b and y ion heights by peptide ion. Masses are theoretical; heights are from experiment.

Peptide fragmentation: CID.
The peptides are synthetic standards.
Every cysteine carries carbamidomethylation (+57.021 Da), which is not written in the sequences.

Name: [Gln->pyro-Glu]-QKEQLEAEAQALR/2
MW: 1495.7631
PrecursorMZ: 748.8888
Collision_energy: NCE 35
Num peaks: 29
240.134 8 b(2)
288.203 6 y(2)
359.240 13 y(3)
369.177 10 b(3)
370.185 2 b(6) 2+
470.225 4 b(8) 2+
487.299 19 y(4)
497.235 10 b(4)
500.775 2 y(9) 2+
558.336 59 y(5)
564.804 3 y(10) 2+
569.772 2 b(10) 2+
605.291 1 b(11) 2+
610.320 18 b(5)
629.325 1 y(11) 2+
687.378 48 y(6)
693.373 2 y(12) 2+
739.362 18 b(6)
758.416 87 y(7)
810.399 10 b(7)
887.458 100 y(8)
939.442 12 b(8)
1000.542 44 y(9)
1010.479 6 b(9)
1128.601 14 y(10)
1138.537 7 b(10)
1209.575 4 b(11)
1257.643 9 y(11)
1322.659 6 b(12)

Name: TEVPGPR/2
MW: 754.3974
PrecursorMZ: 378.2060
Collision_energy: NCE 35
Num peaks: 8
213.627 2 y(4) 2+
231.098 51 b(2)
263.161 4 y(5) 2+
329.193 4 y(3)
330.166 58 b(3)
426.246 100 y(4)
427.219 21 b(4)
525.314 45 y(5)

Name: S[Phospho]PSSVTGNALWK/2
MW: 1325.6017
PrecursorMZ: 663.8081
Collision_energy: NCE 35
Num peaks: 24
265.058 15 b(2)
333.192 22 y(2)
352.090 10 b(3)
395.216 1 y(7) 2+
439.122 6 b(4)
444.751 4 y(8) 2+
446.276 14 y(3)
488.267 6 y(9) 2+
517.313 15 y(4)
531.783 21 y(10) 2+
538.191 7 b(5)
580.309 7 y(11) 2+
631.356 18 y(5)
639.239 12 b(6)
688.378 44 y(6)
696.260 3 b(7)
789.425 100 y(7)
810.303 3 b(8)
881.340 3 b(9)
888.494 38 y(8)
975.526 28 y(9)
994.424 5 b(10)
1062.558 7 y(10)
1180.503 6 b(11)